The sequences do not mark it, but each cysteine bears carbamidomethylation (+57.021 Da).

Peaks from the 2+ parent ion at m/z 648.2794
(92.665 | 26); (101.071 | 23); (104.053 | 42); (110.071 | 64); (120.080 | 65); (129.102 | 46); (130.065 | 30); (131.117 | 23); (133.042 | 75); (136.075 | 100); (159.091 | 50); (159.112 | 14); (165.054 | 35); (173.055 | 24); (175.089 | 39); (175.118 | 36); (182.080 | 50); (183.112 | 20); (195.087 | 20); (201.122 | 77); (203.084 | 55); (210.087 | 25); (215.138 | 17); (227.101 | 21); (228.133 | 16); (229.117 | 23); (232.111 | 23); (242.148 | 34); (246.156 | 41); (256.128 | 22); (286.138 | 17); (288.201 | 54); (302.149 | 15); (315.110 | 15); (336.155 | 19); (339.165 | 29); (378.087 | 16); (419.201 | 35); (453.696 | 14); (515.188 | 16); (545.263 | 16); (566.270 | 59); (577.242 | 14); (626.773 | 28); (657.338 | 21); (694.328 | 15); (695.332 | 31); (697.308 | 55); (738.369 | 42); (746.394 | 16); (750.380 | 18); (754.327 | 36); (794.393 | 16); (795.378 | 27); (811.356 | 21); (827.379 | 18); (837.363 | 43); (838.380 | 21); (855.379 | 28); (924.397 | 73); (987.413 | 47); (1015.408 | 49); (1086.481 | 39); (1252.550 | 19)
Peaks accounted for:
y_1 +Y	182.080
b_3 +RFD	419.201
b_4 +F	566.270
b_5 +M	697.308
b_6 +G	754.327
b_7 +T	855.379
b_8 +C	1015.408
b_7-H2O	837.363
a_7	827.379
a_8	987.413
imm M	104.053
imm F	120.080
imm C(cam)	133.042
imm Y	136.075
Call: RFDFMGTCVY
Confidence: firm
Molecular formula: C58H82N14O16S2
Mass error: -2.5 ppm
Intensity explained: 33%
Backbone bonds with an ion: 7 of 9
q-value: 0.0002
Source protein: IgGFc-binding protein (FCGBP, Q9Y6R7)
Protein's organism: Homo sapiens
Stretches of unproven order: R1-D3

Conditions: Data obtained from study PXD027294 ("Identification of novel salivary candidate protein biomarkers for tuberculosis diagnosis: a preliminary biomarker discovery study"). This sample is of Homo sapiens origin. Experimental condition: material: saliva. Cleavage enzyme: trypsin. Acquisition: HCD on Q Exactive.